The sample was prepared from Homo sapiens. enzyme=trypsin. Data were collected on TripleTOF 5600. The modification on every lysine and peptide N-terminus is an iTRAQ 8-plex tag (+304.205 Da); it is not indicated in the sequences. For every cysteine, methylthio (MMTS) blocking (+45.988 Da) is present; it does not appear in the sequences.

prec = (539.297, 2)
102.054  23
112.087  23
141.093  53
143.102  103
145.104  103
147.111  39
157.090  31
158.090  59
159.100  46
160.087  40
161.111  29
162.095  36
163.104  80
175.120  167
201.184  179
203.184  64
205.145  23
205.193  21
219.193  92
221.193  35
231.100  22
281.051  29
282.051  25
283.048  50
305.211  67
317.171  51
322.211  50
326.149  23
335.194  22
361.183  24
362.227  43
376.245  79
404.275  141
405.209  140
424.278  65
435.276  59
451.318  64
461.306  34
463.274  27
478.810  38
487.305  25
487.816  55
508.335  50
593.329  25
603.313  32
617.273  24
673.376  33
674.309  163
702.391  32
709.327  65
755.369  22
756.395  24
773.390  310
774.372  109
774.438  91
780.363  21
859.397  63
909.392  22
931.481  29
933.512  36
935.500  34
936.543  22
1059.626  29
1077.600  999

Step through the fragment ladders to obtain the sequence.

Precursor m/z 539.297 at 2+ works out to 1076.579 Da neutral mass.

The y series is read from the C-terminus and starts from water plus a proton (19.018):
y1 175.120: +156.102 = R
y3 405.209: +230.089 = possibly E + T, or M + V
y? 674.309: +269.100 = an unresolved gap
Remainder from the last y ion to MH+: 403.28 = V with the terminal +304.21

b fragments, read from the N-terminus, starting with one proton (1.007):
b1 404.275: +403.268 = V with the terminal +304.21
b2 461.306: +57.031 = G
b4 673.376: +212.070 = possibly D + P
b5 774.438: +101.062 = T
Whole peptide (MH+, less water) minus the last b ion: 285.14 = possibly E + R, or V + W

Joining the ladders at b 774.438 and y 175.120: 129.04 = E

From these steps alone: VG[212.070 Da]TER.

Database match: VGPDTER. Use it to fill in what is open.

PD accounts for the 212.070 gap (calc. 212.080).
Calculated mass 1076.577 Da; observed 1076.579 Da.

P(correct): 90%
Ion assignments: 175.120 y1 +R, 405.209 y3 +TE, 674.309 y6 +GPD, 404.275 b1 +V, 461.306 b2 +G, 673.376 b4 +PD, 774.438 b5 +T, 158.090 y1-NH3, 102.054 immonium E, 112.087 immonium R-NH3, 305.211 intact tag